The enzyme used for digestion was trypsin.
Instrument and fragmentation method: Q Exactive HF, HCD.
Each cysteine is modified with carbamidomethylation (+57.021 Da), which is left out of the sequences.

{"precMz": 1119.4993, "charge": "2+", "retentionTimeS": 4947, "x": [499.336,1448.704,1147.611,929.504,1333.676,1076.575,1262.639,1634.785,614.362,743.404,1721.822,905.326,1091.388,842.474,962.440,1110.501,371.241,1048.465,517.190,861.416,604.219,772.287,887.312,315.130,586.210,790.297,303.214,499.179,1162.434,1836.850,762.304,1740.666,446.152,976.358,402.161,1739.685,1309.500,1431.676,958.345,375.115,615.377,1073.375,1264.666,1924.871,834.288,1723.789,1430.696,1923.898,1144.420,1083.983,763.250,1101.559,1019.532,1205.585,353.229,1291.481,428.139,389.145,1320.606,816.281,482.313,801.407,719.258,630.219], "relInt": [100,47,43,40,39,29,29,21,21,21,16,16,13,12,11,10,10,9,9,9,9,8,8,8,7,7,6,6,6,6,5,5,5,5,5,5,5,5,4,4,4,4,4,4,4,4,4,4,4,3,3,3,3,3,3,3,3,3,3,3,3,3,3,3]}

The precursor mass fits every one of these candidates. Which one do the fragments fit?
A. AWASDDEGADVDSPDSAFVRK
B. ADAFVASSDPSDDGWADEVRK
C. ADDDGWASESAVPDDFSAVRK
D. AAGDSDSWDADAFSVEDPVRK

AAGDSDSWDADAFSVEDPVRK, option D.

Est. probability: 99%
What each peak is:
303.214	y2
499.336	y4
614.362	y5
743.404	y6
842.474	y7
929.504	y8
1076.575	y9
1147.611	y10
1262.639	y11
1333.676	y12
1448.704	y13
1634.785	y14
1721.822	y15
861.416	y15++
1836.850	y16
962.440	y17++
1048.465	y19++
1083.983	y20++
315.130	b4
402.161	b5
517.190	b6
604.219	b7
790.297	b8
905.326	b9
976.358	b10
1091.388	b11
1162.434	b12
1309.500	b13
1739.685	b17
482.313	y4-NH3
1430.696	y13-H2O
1431.676	y13-NH3
499.179	b6-H2O
586.210	b7-H2O
772.287	b8-H2O
887.312	b9-H2O
958.345	b10-H2O
1073.375	b11-H2O
1144.420	b12-H2O
1291.481	b13-H2O
762.304	a8
1110.501	parent-H2O++
353.229	int. PVR
375.115	int. GDSD
389.145	int. DSW